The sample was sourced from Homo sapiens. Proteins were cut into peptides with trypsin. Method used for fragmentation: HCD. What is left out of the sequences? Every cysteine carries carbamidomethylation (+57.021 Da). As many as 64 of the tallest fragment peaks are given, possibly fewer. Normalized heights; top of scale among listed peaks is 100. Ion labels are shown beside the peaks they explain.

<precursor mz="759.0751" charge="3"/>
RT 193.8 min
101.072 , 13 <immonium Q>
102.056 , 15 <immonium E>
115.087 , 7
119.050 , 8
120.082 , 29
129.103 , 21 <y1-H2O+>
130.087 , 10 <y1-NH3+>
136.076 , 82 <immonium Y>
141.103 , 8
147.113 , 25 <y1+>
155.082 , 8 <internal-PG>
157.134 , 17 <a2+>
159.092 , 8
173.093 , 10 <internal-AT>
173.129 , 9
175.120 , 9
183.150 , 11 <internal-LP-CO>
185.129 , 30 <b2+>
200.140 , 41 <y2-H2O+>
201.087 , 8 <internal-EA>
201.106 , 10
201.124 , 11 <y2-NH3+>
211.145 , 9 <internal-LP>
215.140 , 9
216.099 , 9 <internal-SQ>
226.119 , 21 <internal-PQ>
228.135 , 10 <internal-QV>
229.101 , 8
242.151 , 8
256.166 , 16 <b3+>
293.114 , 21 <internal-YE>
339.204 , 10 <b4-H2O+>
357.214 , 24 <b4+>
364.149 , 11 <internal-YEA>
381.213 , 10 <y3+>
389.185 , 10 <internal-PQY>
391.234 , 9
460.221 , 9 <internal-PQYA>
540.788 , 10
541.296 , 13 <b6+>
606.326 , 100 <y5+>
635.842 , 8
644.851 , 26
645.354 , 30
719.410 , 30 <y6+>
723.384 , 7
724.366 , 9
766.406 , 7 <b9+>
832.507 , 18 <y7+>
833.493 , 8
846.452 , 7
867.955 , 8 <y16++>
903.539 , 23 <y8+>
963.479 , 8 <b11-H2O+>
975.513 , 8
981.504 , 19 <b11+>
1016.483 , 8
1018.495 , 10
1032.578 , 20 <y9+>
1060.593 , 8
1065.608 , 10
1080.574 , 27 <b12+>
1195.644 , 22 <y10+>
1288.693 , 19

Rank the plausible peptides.
LAATPSPGASQVYEALLPQYAK (99%)

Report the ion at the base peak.
The peak at m/z 606.326 comes from y5+, that is, the last 5 residues (PQYAK), charge 1+.

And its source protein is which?
Xylulose kinase (XYLB, O75191), residues 501 to 522.

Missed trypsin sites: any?
Zero missed sites.

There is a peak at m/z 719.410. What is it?
The signal at m/z 719.410 corresponds to y6+, namely the last 6 residues (LPQYAK), charge 1+.